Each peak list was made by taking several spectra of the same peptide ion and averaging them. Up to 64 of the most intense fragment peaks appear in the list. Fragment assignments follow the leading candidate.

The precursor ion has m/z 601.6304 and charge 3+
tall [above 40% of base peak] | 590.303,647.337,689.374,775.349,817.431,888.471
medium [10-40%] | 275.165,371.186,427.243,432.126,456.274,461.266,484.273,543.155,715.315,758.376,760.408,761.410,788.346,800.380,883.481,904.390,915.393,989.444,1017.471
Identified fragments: y2 275.165; y4 461.266; y5 590.303; y6 689.374; y7 760.408; y8 817.431; y9 888.471; b4 371.186; b5 484.273; b8 800.380; b9 915.393; a5 456.274; int SDND 432.126
Rank 1: AEIGISDNDAGAVESVQK (0.99)
PTMs: none
Monoisotopic mass: 1801.8694 Da

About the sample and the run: Derived from Zea mays. The method of fragmentation was CID.